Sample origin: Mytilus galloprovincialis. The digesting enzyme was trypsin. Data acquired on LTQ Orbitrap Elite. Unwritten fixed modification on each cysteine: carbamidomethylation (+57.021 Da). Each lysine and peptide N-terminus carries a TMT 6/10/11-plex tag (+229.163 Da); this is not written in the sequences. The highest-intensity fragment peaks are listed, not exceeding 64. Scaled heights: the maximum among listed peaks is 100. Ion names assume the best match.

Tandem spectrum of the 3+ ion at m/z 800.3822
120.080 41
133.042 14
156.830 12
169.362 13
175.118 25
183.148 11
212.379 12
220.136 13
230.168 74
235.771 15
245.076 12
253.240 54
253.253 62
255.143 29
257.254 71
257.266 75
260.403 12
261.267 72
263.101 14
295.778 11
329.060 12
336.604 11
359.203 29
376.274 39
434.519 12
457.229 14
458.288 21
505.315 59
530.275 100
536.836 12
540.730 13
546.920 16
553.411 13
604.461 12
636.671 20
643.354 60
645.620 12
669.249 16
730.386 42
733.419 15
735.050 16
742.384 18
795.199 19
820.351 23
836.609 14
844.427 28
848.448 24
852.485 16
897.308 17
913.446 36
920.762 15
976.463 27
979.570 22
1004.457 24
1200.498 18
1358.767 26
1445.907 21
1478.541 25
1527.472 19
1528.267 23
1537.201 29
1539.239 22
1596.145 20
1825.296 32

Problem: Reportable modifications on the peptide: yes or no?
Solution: No reportable modification.

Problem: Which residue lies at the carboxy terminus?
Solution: Lysine, written K.

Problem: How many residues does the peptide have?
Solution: Number of residues: 17.

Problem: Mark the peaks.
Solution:
- y1, 376.274
- y2, 505.315
- y4, 733.419
- y5, 848.448
- b3, 530.275
- b4, 643.354
- b5, 730.386
- b6, 844.427
- b7, 1004.457
- a7, 976.463
- imm. F, 120.080
- imm. C(cam), 133.042
- cleaved tag, 230.168

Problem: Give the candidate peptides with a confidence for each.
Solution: GQDISNCVFDDADEVEK, near certain